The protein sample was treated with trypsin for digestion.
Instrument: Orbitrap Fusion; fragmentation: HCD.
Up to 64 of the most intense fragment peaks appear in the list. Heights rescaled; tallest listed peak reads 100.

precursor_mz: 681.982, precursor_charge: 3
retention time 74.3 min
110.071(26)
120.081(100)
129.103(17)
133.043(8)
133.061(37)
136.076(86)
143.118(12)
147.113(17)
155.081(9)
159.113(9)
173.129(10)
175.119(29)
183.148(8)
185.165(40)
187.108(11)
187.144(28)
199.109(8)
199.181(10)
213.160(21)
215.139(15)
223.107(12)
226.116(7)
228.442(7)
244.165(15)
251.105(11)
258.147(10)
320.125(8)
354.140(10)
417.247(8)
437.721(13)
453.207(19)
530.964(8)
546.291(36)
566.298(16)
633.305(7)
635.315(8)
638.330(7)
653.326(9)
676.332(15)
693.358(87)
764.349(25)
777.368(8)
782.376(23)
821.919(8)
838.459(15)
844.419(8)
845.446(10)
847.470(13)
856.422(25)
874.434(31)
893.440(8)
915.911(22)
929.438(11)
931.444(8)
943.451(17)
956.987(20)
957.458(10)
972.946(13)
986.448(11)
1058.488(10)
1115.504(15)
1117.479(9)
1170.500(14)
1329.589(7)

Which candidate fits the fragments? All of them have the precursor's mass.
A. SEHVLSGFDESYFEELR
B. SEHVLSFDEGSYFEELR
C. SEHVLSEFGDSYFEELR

Pick C, SEHVLSEFGDSYFEELR. Tally of matched b and y ions: 10 for A, 10 for B and 15 for C.

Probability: 99%
Assignments: [(110.07, "immonium H"), (120.08, "immonium F"), (136.08, "immonium Y"), (175.12, "y1"), (185.17, "internal VL-CO"), (213.16, "internal VL"), (223.11, "internal SY-CO"), (251.11, "internal SY"), (320.13, "internal FGD"), (354.14, "b3"), (417.25, "y3"), (453.21, "b4"), (546.29, "y4"), (566.30, "b5"), (635.32, "b6-H2O"), (653.33, "b6"), (676.33, "y5-NH3"), (693.36, "y5"), (764.35, "b7-H2O"), (782.38, "b7"), (856.42, "y6"), (929.44, "b8"), (943.45, "y7"), (986.45, "b9"), (1058.49, "y8"), (1115.50, "y9"), (1170.50, "b11-H2O")]